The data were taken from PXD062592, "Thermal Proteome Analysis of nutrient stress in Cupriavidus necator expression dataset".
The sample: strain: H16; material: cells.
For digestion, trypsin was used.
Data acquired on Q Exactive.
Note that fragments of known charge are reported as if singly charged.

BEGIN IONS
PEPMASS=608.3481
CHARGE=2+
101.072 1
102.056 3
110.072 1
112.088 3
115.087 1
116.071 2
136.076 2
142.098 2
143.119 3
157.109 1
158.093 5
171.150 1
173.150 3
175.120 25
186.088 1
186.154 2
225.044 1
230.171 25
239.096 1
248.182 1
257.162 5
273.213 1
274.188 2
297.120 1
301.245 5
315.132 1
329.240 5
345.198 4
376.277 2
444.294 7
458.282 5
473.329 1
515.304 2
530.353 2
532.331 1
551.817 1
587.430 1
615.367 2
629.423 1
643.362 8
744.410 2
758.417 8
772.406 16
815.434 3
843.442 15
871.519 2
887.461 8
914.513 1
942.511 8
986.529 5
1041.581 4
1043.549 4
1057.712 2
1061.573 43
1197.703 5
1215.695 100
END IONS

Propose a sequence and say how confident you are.
[TMT6plex]-VEGQEAVVR, confident, 99%

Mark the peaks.
101.072 Q immonium, 102.056 E immonium, 112.088 R-NH3 immonium, 157.109 y1-H2O, 158.093 y1-NH3, 175.120 y1, 230.171 tag ion, 257.162 y2-NH3, 274.188 y2, 297.120 internal-EGQ-H2O, 301.245 a1, 315.132 internal-EGQ, 329.240 b1, 444.294 y4, 458.282 b2, 515.304 b3, 615.367 a4, 643.362 b4, 744.410 a5, 758.417 y7, 772.406 b5, 843.442 b6, 887.461 y8, 914.513 a7, 942.511 b7, 1041.581 b8, 1215.695 precursor